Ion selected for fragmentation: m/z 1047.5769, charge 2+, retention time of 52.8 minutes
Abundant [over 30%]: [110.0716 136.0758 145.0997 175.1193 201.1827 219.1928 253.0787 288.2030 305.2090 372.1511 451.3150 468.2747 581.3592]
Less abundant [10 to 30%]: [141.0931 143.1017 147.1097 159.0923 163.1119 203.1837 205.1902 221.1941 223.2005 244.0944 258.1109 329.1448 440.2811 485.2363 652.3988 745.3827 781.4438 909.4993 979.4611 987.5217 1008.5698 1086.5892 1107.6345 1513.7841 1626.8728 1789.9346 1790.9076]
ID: [+304.2054]-YIAEQVVLEGGVEDLR, probability 99%
Elemental formula: C86[13C]7H152N23[15N]O30 | Theoretical neutral mass: 2093.1311 Da | Error: +3.9 ppm | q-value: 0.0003 | From protein: Vitellogenin domain-containing protein (C7M84_007465, A0A423TC99) | Protein's organism: Penaeus vannamei
Fragment matches:
175.1193,y1
288.2030,y2
745.3827,y7
987.5217,y9
1086.5892,y10
1513.7841,y14
1626.8728,y15
468.2747,b1
581.3592,b2
652.3988,b3
781.4438,b4
909.4993,b5
1008.5698,b6
1107.6345,b7
1789.9346,b14-NH3
440.2811,a1
244.0944,internal-EGG
258.1109,internal-EQ
329.1448,internal-AEQ
136.0758,imm(Y)

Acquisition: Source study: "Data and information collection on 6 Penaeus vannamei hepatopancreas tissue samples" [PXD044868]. Sample origin: Penaeus vannamei. Sample details: material: hepatopancreas; treatment: white spot syndrome virus infection; time: 12 h post infection. The proteins had been digested by trypsin. Acquired on Q Exactive HF.